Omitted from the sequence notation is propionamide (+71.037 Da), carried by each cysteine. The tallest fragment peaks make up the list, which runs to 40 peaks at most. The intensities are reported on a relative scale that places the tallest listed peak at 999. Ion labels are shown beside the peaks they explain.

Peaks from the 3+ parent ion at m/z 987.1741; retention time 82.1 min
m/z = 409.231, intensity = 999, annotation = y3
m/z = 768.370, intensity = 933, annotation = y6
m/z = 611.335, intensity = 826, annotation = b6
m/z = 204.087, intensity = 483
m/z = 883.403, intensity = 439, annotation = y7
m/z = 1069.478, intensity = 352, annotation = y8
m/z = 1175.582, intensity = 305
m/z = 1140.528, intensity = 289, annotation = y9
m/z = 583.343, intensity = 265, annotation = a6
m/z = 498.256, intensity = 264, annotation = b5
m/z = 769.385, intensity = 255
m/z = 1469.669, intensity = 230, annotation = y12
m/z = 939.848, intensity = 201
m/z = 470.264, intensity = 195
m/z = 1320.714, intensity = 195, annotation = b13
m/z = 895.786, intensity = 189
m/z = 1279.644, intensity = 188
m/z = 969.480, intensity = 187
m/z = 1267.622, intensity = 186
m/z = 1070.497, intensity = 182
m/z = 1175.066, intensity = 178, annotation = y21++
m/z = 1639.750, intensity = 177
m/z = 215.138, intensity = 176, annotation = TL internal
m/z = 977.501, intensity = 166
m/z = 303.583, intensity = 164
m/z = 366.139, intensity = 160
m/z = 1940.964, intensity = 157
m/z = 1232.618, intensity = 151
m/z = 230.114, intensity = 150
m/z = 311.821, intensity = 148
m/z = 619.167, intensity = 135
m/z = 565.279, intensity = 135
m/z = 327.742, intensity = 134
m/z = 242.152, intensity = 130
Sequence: LPDTALPTLQNGVAVTDLAWDPFDPHR
Probability: 0.90
Other contenders: n/a
PTMs: none
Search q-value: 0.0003
Protein: Coronin-7 (CORO7, Q0V8F1)
Residues: 524-550
Observed mass: 2958.500 Da

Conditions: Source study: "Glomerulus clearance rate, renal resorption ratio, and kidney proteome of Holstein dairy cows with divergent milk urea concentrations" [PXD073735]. Sampled organism(s): Bos taurus. Recorded for this sample: strain: German Holstein; material: kidney cortex and medulla; medium: total mixed ration, 15% crude protein. Digestion protease: trypsin. Mass spectrometer: Q Exactive HF.